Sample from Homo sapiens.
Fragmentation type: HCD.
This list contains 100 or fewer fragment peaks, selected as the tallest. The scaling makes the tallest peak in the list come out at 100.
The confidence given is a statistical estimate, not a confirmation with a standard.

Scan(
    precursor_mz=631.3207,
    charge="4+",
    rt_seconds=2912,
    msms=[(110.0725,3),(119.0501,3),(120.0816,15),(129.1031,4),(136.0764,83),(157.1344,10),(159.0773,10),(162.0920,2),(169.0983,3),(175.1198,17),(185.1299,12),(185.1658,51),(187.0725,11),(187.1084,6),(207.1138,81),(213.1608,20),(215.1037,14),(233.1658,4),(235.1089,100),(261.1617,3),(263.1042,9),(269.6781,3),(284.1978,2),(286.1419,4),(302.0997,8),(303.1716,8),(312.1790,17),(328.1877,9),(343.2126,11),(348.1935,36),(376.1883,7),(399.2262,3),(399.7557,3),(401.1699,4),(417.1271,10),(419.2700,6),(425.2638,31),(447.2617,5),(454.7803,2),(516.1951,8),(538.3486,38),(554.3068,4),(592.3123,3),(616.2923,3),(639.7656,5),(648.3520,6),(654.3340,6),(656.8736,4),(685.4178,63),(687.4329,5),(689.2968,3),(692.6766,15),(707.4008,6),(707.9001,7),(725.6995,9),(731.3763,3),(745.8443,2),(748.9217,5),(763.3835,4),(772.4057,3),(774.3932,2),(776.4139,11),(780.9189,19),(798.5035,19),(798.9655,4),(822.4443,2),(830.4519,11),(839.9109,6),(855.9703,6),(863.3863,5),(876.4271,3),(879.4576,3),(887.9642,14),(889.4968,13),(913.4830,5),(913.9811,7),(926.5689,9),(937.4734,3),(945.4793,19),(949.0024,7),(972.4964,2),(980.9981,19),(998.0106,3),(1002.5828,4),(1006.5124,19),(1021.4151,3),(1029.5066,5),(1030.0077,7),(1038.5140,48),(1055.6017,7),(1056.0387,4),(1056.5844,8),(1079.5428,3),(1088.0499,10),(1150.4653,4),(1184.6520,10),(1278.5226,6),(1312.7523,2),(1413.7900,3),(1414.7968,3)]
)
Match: YALVDADDVM[+15.9949]TKEEQIFLLHR (near certain)
Molecular formula: C112H176N28O36S | Share of listed intensity explained: 86% | Bonds covered: 19 of 20 | From protein: Parathyroid hormone/parathyroid hormone-related peptide receptor (PTH1R, Q03431) | Species: Homo sapiens | Measured neutral mass: 2521.254 Da | Stretches of unproven order: Y1-A2
Fragment matches: 110.0725: immonium H, 120.0816: immonium F, 136.0764: immonium Y, 157.1344: internal AL-CO, 159.0773: internal DA-CO, 175.1198: y1, 185.1299: internal AL, 185.1658: internal LV-CO, 187.0725: internal DA, 187.1084: internal VD-CO, 207.1138: a2, 213.1608: internal LV, 215.1037: internal VD, 235.1089: b2, 261.1617: y4-NH3(2+), 269.6781: y4(2+), 284.1978: internal ALV, 286.1419: internal VDA, 302.0997: internal DAD, 312.1790: y2, 328.1877: internal LVD, 343.2126: y5(2+), 348.1935: b3, 399.2262: internal ALVD, 399.7557: y6(2+), 401.1699: internal VDAD, 417.1271: internal DADD, 419.2700: a4, 425.2638: y3, 447.2617: b4, 538.3486: y4, 592.3123: y14(3+), 654.3340: y16(3+), 656.8736: y10(2+), 685.4178: y5, 692.6766: y17(3+), 707.4008: y11(2+), 707.9001: y11(2+) M+1, 725.6995: y18(3+), 748.9217: y12-CH4SO(2+), 772.4057: y12-NH3(2+), 780.9189: y12(2+), 798.5035: y6, 830.4519: y13(2+), 855.9703: y14-CH4SO(2+), 863.3863: b8, 879.4576: y14-NH3(2+), 887.9642: y14(2+), 913.4830: y15-CH4SO(2+), 913.9811: y15-CH4SO(2+) M+1, 926.5689: y7, 945.4793: y15(2+), 949.0024: y16-CH4SO(2+), 980.9981: y16(2+), 1006.5124: y17-CH4SO(2+), 1029.5066: y17-H2O(2+), 1030.0077: y17-NH3(2+), 1038.5140: y17(2+), 1055.6017: y8, 1079.5428: y18-NH3(2+), 1088.0499: y18(2+), 1184.6520: y9, 1312.7523: y10, 1413.7900: y11, 1414.7968: y11 M+1